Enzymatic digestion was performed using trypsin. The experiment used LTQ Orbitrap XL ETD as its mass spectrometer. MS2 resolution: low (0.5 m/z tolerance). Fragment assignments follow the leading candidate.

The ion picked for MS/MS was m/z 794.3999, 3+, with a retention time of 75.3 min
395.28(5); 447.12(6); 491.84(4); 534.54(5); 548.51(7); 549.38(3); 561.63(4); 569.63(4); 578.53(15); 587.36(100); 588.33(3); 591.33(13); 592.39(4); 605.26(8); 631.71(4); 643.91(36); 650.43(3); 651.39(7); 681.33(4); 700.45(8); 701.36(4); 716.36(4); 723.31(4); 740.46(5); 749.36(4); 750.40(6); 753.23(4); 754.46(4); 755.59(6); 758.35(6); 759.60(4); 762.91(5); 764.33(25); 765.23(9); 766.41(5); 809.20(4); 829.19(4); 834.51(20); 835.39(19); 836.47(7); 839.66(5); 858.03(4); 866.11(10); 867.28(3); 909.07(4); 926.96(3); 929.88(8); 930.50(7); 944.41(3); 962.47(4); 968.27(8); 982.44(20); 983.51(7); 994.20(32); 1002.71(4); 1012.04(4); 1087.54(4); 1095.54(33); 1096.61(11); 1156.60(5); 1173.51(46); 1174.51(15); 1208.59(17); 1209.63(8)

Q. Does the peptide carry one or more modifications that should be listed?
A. Yes, modified as follows: cyclisation to pyroglutamate on the N-terminus.

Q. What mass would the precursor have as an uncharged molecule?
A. Using (m/z − 1.00728) × 3, the mass is 2380.178 Da.

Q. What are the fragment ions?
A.
ion	m/z
b4+	395.28
y4+	447.12
y12++	587.36
y6+	591.33
y6+ 13C	592.39
b11++	605.26
y13++	643.91
b6+	651.39
y14++	700.45
b7+	764.33
b7+ 13C	765.23
y9+	834.51
y17++	866.11
y10-H2O+	944.41
y10+	962.47
b19++	968.27
b9+	982.44
b9+ 13C	983.51
y19++	994.20
b10+	1095.54
b10+ 13C	1096.61
y12+	1173.51
y12+ 13C	1174.51
b11+	1208.59
b11+ 13C	1209.63

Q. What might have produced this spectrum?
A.
  [-17.0265]-QPSVQQLAFLLPNQGGEGSSGQR, probability 0.99

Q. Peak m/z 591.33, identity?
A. The peak at m/z 591.33 belongs to y6+, i.e. the last 6 residues (GSSGQR), charge 1+.

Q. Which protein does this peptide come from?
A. Kinetoplast DNA-associated protein (TCDM_06077, V5BCP2), residues 392 to 414.

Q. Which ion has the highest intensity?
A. The peak at m/z 587.36 belongs to y12++, i.e. the last 12 residues (PNQGGEGSSGQR), charge 2+.

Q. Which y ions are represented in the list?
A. y4, y6, y9, y10, y12, y13, y14, y17 and y19.